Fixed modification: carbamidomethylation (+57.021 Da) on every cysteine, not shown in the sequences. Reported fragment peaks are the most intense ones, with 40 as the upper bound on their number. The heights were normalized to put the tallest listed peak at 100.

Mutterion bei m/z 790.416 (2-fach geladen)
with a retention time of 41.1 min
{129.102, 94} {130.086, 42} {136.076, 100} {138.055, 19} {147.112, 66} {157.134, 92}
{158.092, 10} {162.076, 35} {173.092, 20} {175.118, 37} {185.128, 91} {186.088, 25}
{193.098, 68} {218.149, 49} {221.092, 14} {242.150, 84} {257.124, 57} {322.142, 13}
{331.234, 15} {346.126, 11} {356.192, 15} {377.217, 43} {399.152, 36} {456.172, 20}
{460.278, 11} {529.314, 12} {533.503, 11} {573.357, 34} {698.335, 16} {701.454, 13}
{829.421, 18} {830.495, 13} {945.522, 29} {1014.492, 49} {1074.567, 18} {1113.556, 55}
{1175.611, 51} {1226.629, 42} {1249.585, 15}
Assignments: 129.10 (y1-18); 130.09 (y1-17); 136.08 (imm(Y)); 147.11 (y1); 157.13 (a2); 185.13 (b2); 193.10 (GY-28 internal); 218.15 (y2); 221.09 (GY internal); 242.15 (b3); 331.23 (y3); 346.13 (TED internal); 460.28 (y4); 573.36 (y5); 701.45 (y6); 830.50 (y7); 945.52 (y8); 1074.57 (y9); 1175.61 (y10); 1249.59 (b11)
Call: LAGYTEDEKLEIAK
Confidence: 99%
Modified residues: none | Elemental formula: C70H114N16O25 | Monoisotopic mass: 1578.8141 Da | Matched intensity: 63% | Bond coverage: 12 of 13 | Neutral mass: 1578.817 Da

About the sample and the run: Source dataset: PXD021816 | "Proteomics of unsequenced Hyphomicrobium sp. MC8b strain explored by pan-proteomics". The specimen is from Hyphomicrobium sp. MC8b. Sample conditions: strain: MC8b; material: cells; medium: mineral minimal medium; time: exponential phase; genome: PRJEB40967. Digested with trypsin. Note that the instrument was Q Exactive HF.